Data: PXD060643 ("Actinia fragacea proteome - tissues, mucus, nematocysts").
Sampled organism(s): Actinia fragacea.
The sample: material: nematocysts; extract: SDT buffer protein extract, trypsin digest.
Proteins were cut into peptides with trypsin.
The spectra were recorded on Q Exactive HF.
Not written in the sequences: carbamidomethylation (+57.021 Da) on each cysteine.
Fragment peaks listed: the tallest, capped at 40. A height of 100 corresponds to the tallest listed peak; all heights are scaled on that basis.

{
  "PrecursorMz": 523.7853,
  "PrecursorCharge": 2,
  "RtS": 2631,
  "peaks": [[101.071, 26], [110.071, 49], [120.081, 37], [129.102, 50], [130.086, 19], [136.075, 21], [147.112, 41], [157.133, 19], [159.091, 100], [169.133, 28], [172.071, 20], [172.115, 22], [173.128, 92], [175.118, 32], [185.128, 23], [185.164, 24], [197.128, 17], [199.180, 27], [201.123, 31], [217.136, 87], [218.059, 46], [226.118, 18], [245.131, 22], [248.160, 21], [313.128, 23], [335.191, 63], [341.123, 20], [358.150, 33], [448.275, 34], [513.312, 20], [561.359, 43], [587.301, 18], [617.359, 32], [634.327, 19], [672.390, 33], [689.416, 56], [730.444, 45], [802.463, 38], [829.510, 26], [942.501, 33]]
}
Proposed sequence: NGWQIISTK
Confidence: 99%
Mods: none | Molecular formula: C47H75N13O14 | Precursor error: +0.4 ppm | Bond coverage: 7 of 8 | Protein: Pleckstrin homology domain-containing family F member 2-like (LOC116304452, A0A6P8ISZ8) | Protein positions: 98-106 | Order not shown by the fragments: N1-G2
Fragment ions:
147.112  y(1)
248.160  y(2)
335.191  y(3)
448.275  y(4)
561.359  y(5)
689.416  y(6)
172.071  b(2)
358.150  b(3)
129.102  y(1)-18
130.086  y(1)-17
672.390  y(6)-17
341.123  b(3)-17
101.071  imm(Q)
159.091  imm(W)